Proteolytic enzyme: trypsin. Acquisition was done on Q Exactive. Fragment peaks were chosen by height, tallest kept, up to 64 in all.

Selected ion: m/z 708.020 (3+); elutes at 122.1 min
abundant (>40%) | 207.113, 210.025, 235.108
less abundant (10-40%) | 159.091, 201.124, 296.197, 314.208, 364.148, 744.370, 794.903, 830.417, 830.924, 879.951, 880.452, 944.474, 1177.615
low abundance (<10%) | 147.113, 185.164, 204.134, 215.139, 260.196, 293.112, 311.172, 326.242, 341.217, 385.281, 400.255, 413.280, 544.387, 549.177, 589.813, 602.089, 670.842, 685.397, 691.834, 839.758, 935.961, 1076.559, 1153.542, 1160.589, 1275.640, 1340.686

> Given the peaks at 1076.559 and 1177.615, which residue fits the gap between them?
Subtraction gives 101.056, which matches the residue mass of threonine (T) (101.048).

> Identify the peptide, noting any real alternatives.
1. AYEVATFYTMFNRQPVGK	very strong

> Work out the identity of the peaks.
ion	m/z
y1	147.11
y2	204.13
y4	400.26
y9	1076.56
y10	1177.62
y11	1340.69
y11^2+	670.84
y12^2+	744.37
y13^2+	794.90
y14^2+	830.42
y15^2+	879.95
y16^2+	944.47
b2	235.11
b3	364.15
y10-NH3	1160.59
y16-NH3^2+	935.96
a2	207.11
internal YE	293.11
y14^2+ iso1	830.92
y15^2+ iso1	880.45

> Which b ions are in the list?
b2 and b3.

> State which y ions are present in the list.
y1, y2, y4, y9, y10, y11, y12, y13, y14, y15 and y16.

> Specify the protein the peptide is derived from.
Probable NADH dehydrogenase [ubiquinone] flavoprotein 2, mitochondrial (nduv-2, Q20719), residues 101 to 118.

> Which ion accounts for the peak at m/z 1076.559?
The peak at m/z 1076.559 is y9: the last 9 residues (MFNRQPVGK), charge 1+.